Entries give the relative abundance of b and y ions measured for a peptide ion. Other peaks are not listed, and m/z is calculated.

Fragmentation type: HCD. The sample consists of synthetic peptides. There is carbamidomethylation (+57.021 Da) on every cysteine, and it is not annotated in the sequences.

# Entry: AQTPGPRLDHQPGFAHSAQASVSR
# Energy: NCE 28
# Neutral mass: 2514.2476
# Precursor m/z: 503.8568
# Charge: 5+
    m/z (Th)    Intensity        label
     175.119           30           y1
     200.103          220           b2
     262.151           50           y2
     301.151           40           b3
     358.521           10       b10 3+
     361.219           40           y3
     403.212           20        y8 2+
     433.558           20       b12 3+
     438.890          160       y13 3+
     448.251          130           y4
     471.741           50        y9 2+
     507.260           40       y10 2+
     519.289          190           y5
     527.262           20       y15 3+
     537.278           30       b10 2+
     580.794           70       y11 2+
     599.964           30       b17 3+
     601.307           30       b11 2+
     603.299          120       y17 3+
     609.305           90       y12 2+
     647.347          200           y6
     649.834           60       b12 2+
     657.831          999       y13 2+
     706.691           50       y20 3+
     718.384          100           y7
     739.042           90       y21 3+
     787.397           10       b15 2+
     790.390           20       y15 2+
     805.416          110           y8
     942.475           40           y9
    1013.512           20          y10

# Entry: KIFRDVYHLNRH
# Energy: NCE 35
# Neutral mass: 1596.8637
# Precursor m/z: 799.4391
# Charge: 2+
    m/z (Th)    Intensity        label
     156.077          999           y1
     312.178           97           y2
     426.221           97           y3
     530.290          387        b8 2+
     539.305          193           y4
     545.356          193           b4
     586.832          161        b9 2+
     605.315           32        y9 2+
     643.854          193       b10 2+
     660.383          451           b5
     676.364          193           y5
     678.850          129       y10 2+
     721.904          902       b11 2+
     759.451           64           b6
     839.427          193           y6
     922.515          226           b7
     938.495          290           y7
    1053.522          258           y8
    1059.573          226           b8
    1172.657          193           b9
    1286.700           97          b10

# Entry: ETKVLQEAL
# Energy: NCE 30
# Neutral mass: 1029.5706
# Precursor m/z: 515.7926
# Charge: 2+
    m/z (Th)    Intensity        label
     132.102          999           y1
     203.139          609           y2
     231.098          280           b2
     332.182          140           y3
     350.205          150        b6 2+
     359.193           80           b3
     414.727          380        b7 2+
     450.245           90        b8 2+
     458.261          270           b4
     460.240           50           y4
     571.345          260           b5
     573.324           20           y5
     699.404          320           b6
     800.488          290           y7
     828.446          480           b7
     899.483          310           b8

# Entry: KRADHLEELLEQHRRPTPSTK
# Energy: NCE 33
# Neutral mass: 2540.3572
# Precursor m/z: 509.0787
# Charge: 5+
    m/z (Th)    Intensity        label
     147.113          349           y1
     236.137           70        b4 2+
     248.160           70           y2
     304.667          999        b5 2+
     361.209          627        b6 2+
     403.227          163       y10 3+
     425.730          256        b7 2+
     432.245           70           y4
     471.267          325           b4
     483.936           46       y12 3+
     490.251          186        b8 2+
     521.630          139       y13 3+
     533.293           46           y5
     540.307           46        y9 2+
     546.793          139        b9 2+
     564.644          349       y14 3+
     603.336           46       b10 2+
     604.336          372       y10 2+
     607.659          488       y15 3+
     608.326          743           b5
     630.346           46           y6
     645.353          139       y16 3+
     667.857           46       b11 2+
     668.858           93       y11 2+
     691.040           23       y17 3+
     725.400          163       y12 2+
     765.409           70       b19 3+
     781.942          186       y13 2+
     846.463          163       y14 2+
     910.984           70       y15 2+

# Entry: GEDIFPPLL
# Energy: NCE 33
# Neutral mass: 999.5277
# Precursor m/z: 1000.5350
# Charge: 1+
    m/z (Th)    Intensity        label
     187.071           10           b2
     245.186           20           y2
     302.098          110           b3
     342.239          170           y3
     415.182           20           b4
     439.292          999           y4
     586.360           10           y5

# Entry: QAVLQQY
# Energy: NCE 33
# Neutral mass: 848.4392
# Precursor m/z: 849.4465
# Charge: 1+
    m/z (Th)    Intensity        label
     182.081          360           y1
     200.103          929           b2
     299.171          999           b3
     310.140          380           y2
     412.255          509           b4
     438.198          110           y3
     540.314          170           b5
     551.282           70           y4
     650.351          100           y5
     668.373           70           b6

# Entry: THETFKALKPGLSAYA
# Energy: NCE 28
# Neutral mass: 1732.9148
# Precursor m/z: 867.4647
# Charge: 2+
    m/z (Th)    Intensity        label
     239.114          899           b2
     253.118          110           y2
     368.156          569           b3
     411.187           40           y4
     469.204          250           b4
     616.273          210           b5
     662.375          150       b12 2+
     678.346          999           y7
     705.891          200       b13 2+
     741.409          619       b14 2+
     744.367          230           b6
     748.411          200       y14 2+
     806.441          340           y8
     815.405          240           b7
     816.941          160       y15 2+
     822.941          779       b15 2+
     919.525          180           y9
     928.489          509           b8
     990.562          390          y10
    1056.584          370           b9
    1118.657          260          y11
    1265.725          140          y12
    1323.742           50          b12
    1366.773          290          y13
    1495.816          210          y14